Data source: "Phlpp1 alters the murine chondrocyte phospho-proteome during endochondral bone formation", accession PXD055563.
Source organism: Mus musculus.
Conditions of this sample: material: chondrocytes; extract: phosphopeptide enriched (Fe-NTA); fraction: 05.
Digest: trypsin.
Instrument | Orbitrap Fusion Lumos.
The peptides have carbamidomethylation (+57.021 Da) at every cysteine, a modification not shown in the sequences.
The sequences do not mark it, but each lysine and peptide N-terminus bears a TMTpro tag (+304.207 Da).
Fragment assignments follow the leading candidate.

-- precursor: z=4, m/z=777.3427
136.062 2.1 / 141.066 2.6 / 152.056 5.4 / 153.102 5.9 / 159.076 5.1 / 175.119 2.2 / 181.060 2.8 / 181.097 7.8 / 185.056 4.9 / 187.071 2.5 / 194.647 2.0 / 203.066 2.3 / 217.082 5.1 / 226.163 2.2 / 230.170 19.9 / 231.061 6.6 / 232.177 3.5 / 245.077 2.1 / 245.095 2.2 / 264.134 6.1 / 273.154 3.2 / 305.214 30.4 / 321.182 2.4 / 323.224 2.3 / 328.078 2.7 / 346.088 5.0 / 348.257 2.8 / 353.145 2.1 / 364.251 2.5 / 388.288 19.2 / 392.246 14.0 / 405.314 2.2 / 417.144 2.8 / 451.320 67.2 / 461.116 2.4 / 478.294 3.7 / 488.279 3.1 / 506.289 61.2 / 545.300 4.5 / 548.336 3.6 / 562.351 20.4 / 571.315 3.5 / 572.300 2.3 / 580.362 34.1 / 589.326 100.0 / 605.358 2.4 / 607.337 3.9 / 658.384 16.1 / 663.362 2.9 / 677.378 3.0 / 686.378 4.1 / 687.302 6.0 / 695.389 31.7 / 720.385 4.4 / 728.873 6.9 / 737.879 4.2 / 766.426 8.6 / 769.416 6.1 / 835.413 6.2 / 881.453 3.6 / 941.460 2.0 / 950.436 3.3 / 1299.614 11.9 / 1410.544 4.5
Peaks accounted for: y1 +K = 451.320, y1^2 = 226.163, y2 +E = 580.362, y3 +D = 695.389, y4 +A = 766.426, y5 +D = 881.453, b1 +S = 392.246, b2 +N = 506.289, b3 +T[+79.9663] = 687.302, y2-H2O = 562.351, y3-H2O = 677.378, b2-H2O = 488.279, b3-H3PO4 = 589.326, b4-H3PO4 = 686.378, a1 = 364.251, a2 = 478.294, internal DA-CO = 159.076, internal DA = 187.071, internal DD-CO = 203.066, internal DE-CO = 217.082, internal DD = 231.061, internal DE = 245.077, internal PM[+15.9949] = 245.095, internal DDD = 346.088, internal PM[+15.9949]GD = 417.144, internal DDDD = 461.116, internal DK = 548.336, internal GDK = 605.358, internal DKD = 663.362, internal GDKD = 720.385, whole tag = 305.214
Proposed sequence: SNT[+79.9663]PM[+15.9949]GDKDDDDDDDADEK
Estimated probability: 99%
Elemental formula: C103[13C]21H196N25[15N]6O56PS
Theoretical neutral mass: 3105.3427 Da
Error: -0.3 ppm
Matched intensity: 72%
Backbone bonds with an ion: 8 of 18
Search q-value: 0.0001
Protein: E3 ubiquitin-protein ligase UBR4 (Ubr4, A2AN08)
Organism: Mus musculus
Observed mass: 3105.342 Da